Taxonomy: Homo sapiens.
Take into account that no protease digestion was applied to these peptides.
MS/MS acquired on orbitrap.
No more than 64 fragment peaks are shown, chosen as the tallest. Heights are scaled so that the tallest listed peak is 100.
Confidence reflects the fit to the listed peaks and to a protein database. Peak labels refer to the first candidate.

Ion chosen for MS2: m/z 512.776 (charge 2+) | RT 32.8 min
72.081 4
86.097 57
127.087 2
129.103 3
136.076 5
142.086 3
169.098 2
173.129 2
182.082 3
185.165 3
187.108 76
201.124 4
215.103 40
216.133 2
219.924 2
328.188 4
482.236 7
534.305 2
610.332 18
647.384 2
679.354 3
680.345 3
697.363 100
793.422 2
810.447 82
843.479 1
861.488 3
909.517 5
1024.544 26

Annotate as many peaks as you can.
[(697.36, "y6"), (810.45, "y7"), (187.11, "a2"), (86.10, "immonium L/I"), (215.10, "b2"), (1024.54, "prec"), (610.33, "y5"), (482.24, "y4"), (909.52, "y8"), (136.08, "immonium Y"), (72.08, "immonium V"), (328.19, "b3"), (201.12, "IS internal"), (679.35, "y6-H2O"), (182.08, "y1"), (680.35, "y6-NH3"), (793.42, "y7-NH3"), (216.13, "SK internal"), (173.13, "IS-CO internal"), (843.48, "b8")]

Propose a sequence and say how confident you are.
DVISKRSGY - 0.99

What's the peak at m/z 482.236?
The identity of the m/z 482.236 peak is y4: the last 4 residues (RSGY), charge 1+.